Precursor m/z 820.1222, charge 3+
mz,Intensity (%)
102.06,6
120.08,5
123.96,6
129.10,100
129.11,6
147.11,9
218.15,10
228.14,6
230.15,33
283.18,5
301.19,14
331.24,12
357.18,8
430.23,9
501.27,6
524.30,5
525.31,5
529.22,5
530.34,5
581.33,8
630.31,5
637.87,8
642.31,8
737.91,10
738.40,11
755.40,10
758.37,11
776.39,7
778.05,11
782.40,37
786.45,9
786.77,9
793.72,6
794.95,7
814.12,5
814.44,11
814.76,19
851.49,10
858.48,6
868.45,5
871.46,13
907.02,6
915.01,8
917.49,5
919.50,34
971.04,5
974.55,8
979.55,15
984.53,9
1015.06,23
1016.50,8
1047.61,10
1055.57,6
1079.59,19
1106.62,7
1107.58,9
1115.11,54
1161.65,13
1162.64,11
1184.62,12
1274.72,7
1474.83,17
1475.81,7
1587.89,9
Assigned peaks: 147.11 is y1, 218.15 is y2, 331.24 is y3, 530.34 is y5, 919.50 is y9, 1047.61 is y10, 524.30 is y10++, 1161.65 is y11, 581.33 is y11++, 1274.72 is y12, 637.87 is y12++, 1474.83 is y14, 737.91 is y14++, 1587.89 is y15, 915.01 is y17++, 979.55 is y18++, 1015.06 is y19++, 1079.59 is y20++, 1115.11 is y21++, 230.15 is b2, 301.19 is b3, 430.23 is b4, 501.27 is b5, 630.31 is b6, 758.37 is b7, 871.46 is b8, 984.53 is b9, 1055.57 is b10, 1184.62 is b11, 129.10 is y1-H2O, 971.04 is y18-NH3++, 283.18 is b3-H2O, 814.12 is parent-H2O+++, 814.44 is parent-NH3+++, 228.14 is int LN, 357.18 is int ELN, 102.06 is immonium E, 120.08 is immonium F
Peptide candidates:
1) TKAEAEQIIAELNKGANFAQLAK, confident, 99%
Error: +9.0 ppm; Stretches of unproven order: T1-K2, G15-F18, A19-Q20

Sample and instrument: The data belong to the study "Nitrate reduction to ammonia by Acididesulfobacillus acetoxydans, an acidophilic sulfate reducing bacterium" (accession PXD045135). Sampled organism(s): Acididesulfobacillus acetoxydans. Conditions of this sample: strain: DSM 29876; material: cells; medium: anoxic basal medium with glycerol and yeast extract; time: mid-exponential phase; treatment: sulfate as electron acceptor (20 mM sulfate). Protease used: trypsin. Note that the data were acquired on Orbitrap Exploris 480 with HCD fragmentation.